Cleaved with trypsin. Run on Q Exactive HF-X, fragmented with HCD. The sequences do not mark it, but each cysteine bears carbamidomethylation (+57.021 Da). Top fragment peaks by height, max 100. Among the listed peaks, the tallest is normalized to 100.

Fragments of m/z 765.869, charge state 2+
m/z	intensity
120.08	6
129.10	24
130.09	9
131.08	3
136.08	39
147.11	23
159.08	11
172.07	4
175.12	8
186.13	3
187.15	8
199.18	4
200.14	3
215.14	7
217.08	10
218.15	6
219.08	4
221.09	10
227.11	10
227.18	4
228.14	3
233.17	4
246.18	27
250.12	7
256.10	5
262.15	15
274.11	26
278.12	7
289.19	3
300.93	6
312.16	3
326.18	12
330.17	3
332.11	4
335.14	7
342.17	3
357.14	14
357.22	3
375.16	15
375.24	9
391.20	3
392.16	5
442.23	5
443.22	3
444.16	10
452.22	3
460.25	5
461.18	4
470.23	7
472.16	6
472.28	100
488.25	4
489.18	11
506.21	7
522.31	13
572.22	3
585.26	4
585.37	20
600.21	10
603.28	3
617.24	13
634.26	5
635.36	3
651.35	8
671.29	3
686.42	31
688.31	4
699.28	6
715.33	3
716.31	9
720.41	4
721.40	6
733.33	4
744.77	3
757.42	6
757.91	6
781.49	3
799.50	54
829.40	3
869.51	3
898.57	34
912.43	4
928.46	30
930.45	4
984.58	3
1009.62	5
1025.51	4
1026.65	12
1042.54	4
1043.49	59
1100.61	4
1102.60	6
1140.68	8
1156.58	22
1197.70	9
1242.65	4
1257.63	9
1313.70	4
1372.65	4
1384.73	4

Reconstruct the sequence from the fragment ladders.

The 2+ precursor ion, m/z 765.869, has neutral mass 1529.723 Da.

y series, read from the C-terminus, beginning at water plus a proton (19.018):
y1 175.12: +156.10 = R
y2 262.15: +87.03 = S
y3 375.24: +113.09 = L/I
y4 522.31: +147.07 = F
y5 651.35: +129.04 = E
y7 928.46: +277.11 = a gap consistent with N + Y
y8 1043.49: +115.03 = D
y9 1156.58: +113.09 = L/I
y10 1257.63: +101.05 = T
y11 1372.65: +115.02 = D
From: last y ion; to: whole peptide (MH+); difference: 158.08 = a gap consistent with A + S, or G + T

b series, N-terminal residue first, counted from a proton (1.007):
b2 159.08: +158.07 = a gap consistent with A + S, or G + T
b3 274.11: +115.03 = D
b4 375.16: +101.05 = T
b6 603.28: +228.12 = a gap consistent with D + L/I, or E + V

What the steps support is {158.07}DTLD{277.11}EFLSR; they leave the rest open. I and L are not distinguished.

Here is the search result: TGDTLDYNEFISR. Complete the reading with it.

TG weighs 158.069, for the gap of 158.07.
YN weighs 277.106, for the gap of 277.11.
Calculated mass 1529.700 Da; observed 1529.723 Da.

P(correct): 0.99
Peak annotations: 175.12 [y1] | 262.15 [y2] | 375.24 [y3] | 522.31 [y4] | 651.35 [y5] | 928.46 [y7] | 1043.49 [y8] | 1156.58 [y9] | 1257.63 [y10] | 1372.65 [y11] | 159.08 [b2] | 274.11 [b3] | 375.16 [b4] | 603.28 [b6] | 256.10 [b3-H2O] | 357.14 [b4-H2O] | 470.23 [b5-H2O] | 585.26 [b6-H2O] | 131.08 [a2] | 312.16 [internal-DTL-H2O] | 330.17 [internal-DTL] | 120.08 [immonium F] | 136.08 [immonium Y]